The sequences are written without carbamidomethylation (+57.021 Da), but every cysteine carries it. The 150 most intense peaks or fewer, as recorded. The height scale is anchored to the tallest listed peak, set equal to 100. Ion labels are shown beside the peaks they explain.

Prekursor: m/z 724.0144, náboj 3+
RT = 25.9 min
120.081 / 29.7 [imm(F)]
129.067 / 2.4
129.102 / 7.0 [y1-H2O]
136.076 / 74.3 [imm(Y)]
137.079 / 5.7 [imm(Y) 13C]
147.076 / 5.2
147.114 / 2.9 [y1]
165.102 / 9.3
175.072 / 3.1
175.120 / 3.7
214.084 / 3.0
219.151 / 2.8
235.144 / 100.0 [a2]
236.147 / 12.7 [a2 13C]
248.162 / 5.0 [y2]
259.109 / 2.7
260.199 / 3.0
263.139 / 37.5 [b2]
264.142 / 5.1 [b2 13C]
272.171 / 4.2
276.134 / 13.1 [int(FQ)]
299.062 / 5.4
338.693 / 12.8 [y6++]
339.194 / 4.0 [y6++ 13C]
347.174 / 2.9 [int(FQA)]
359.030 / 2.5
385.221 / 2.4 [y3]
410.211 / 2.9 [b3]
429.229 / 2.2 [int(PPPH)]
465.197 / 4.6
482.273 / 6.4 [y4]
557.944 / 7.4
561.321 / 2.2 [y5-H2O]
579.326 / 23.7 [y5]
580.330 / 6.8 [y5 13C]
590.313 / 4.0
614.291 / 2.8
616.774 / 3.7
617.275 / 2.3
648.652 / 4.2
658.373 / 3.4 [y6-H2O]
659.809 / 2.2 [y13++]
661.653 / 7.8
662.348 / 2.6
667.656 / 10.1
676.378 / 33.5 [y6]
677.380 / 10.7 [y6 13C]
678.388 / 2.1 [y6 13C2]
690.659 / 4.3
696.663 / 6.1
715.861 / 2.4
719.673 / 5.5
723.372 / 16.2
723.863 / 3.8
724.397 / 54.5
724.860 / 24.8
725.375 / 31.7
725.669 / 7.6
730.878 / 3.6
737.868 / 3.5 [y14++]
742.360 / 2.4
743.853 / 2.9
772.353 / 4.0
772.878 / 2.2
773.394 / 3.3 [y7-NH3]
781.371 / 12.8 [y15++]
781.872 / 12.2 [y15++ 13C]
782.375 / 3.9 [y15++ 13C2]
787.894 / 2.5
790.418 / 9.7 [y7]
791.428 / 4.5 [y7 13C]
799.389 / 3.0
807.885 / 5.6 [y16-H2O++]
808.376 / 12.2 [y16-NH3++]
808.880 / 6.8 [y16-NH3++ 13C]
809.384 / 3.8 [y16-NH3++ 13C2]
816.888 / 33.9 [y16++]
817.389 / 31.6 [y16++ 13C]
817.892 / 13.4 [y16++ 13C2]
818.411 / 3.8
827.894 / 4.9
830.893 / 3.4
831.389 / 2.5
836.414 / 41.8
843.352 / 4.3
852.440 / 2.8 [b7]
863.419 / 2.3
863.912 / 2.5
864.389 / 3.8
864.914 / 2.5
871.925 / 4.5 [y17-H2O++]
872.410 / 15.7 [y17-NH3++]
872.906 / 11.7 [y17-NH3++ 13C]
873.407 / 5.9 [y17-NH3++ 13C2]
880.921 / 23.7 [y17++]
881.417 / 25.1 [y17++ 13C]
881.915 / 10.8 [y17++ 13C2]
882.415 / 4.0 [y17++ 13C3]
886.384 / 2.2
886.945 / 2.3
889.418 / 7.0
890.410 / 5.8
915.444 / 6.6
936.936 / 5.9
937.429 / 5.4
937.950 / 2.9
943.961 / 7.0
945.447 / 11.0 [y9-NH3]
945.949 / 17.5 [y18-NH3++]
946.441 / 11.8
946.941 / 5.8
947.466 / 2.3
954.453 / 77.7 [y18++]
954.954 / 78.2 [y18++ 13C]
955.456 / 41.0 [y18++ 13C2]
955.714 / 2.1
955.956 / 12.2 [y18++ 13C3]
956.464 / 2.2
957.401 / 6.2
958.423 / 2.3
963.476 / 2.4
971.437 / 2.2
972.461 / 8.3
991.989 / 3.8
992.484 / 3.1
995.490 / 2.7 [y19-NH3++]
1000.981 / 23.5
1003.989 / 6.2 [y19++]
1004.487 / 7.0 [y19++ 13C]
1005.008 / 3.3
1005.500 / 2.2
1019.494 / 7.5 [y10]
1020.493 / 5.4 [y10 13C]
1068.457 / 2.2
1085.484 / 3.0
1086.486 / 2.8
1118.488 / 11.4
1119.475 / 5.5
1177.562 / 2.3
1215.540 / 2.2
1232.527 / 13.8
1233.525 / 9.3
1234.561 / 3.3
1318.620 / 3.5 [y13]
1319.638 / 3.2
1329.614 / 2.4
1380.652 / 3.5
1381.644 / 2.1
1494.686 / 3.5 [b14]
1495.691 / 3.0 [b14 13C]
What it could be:
1. YVFQASRPSDGGDNPPPHTK [99%]
Chemical formula: C95H140N28O31 | Theoretical neutral mass: 2169.0239 Da | Intensity explained: 64% | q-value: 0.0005 | Cleavage: one end was not made by the enzyme

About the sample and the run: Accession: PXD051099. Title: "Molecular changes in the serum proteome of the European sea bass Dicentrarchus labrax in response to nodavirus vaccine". The sample was taken from Dicentrarchus labrax. Sample conditions: material: blood serum. For digestion, trypsin was used. What were the spectra measured on? Orbitrap Exploris 480.